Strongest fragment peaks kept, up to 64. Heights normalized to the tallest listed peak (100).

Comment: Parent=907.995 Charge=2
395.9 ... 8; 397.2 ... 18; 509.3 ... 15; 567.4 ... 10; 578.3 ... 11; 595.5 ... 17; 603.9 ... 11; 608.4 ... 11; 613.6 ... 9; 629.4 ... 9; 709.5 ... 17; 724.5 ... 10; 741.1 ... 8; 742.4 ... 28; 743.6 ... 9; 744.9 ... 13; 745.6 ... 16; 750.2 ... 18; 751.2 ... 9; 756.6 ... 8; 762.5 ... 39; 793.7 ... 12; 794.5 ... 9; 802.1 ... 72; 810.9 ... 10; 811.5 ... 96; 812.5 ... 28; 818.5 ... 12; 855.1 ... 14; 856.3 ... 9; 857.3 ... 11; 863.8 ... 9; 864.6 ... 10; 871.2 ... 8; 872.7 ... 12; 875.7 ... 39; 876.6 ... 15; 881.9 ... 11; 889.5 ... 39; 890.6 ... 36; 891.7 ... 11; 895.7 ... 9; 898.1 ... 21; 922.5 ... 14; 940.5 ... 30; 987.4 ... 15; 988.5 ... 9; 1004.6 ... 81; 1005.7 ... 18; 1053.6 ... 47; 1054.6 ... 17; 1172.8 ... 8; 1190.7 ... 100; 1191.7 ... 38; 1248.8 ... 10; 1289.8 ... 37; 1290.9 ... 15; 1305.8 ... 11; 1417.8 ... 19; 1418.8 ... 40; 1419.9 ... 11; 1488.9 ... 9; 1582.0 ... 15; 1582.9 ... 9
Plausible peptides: {"LVNAGAVHLEPFGIYSK": 0.99}
Modified residues: none
Elemental formula: C85H131N21O23
Explained intensity: 67%
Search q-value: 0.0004
Protein match: Methionine-binding lipoprotein MetQ (metQ, O32167)
Location: 103-119
Labelled peaks:
395.9 ... 8 (unknown); 397.2 ... 18 (y3); 509.3 ... 15 (b6-NH3); 567.4 ... 10 (y5); 578.3 ... 11 (unknown); 595.5 ... 17 (unknown); 603.9 ... 11 (unknown); 608.4 ... 11 (b7-NH3); 613.6 ... 9 (unknown); 629.4 ... 9 (unknown); 709.5 ... 17 (y13++); 724.5 ... 10 (unknown); 741.1 ... 8 (unknown); 742.4 ... 28 (unknown); 743.6 ... 9 (unknown); 744.9 ... 13 (unknown); 745.6 ... 16 (unknown); 750.2 ... 18 (unknown); 751.2 ... 9 (unknown); 756.6 ... 8 (unknown); 762.5 ... 39 (b8); 793.7 ... 12 (unknown); 794.5 ... 9 (unknown); 802.1 ... 72 (y15++); 810.9 ... 10 (unknown); 811.5 ... 96 (y7); 812.5 ... 28 (y7 13C); 818.5 ... 12 (unknown); 855.1 ... 14 (unknown); 856.3 ... 9 (unknown); 857.3 ... 11 (unknown); 863.8 ... 9 (unknown); 864.6 ... 10 (unknown); 871.2 ... 8 (unknown); 872.7 ... 12 (unknown); 875.7 ... 39 (b9); 876.6 ... 15 (b9 13C); 881.9 ... 11 (unknown); 889.5 ... 39 (unknown); 890.6 ... 36 (unknown); 891.7 ... 11 (unknown); 895.7 ... 9 (unknown); 898.1 ... 21 (unknown); 922.5 ... 14 (y8-H2O); 940.5 ... 30 (y8); 987.4 ... 15 (unknown); 988.5 ... 9 (unknown); 1004.6 ... 81 (b10); 1005.7 ... 18 (b10 13C); 1053.6 ... 47 (y9); 1054.6 ... 17 (y9 13C); 1172.8 ... 8 (y10-H2O); 1190.7 ... 100 (y10); 1191.7 ... 38 (y10 13C); 1248.8 ... 10 (b12); 1289.8 ... 37 (y11); 1290.9 ... 15 (y11 13C); 1305.8 ... 11 (b13); 1417.8 ... 19 (y13); 1418.8 ... 40 (b14); 1419.9 ... 11 (b14 13C); 1488.9 ... 9 (y14); 1582.0 ... 15 (b15); 1582.9 ... 9 (b15 13C)

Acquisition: Organism: Bacillus subtilis subsp. subtilis str. 168. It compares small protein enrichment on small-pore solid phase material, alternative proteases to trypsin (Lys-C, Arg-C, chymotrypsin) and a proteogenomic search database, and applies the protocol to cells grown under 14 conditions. Experimental condition: strain: 168 trp+; material: cells (intracellular proteins); extract: Lys-C digest; method: LTQ Orbitrap Elite, CID. Protein digestion was performed with trypsin. Fragmented using CID. Low-resolution MS/MS; allow 0.5 m/z on fragment masses.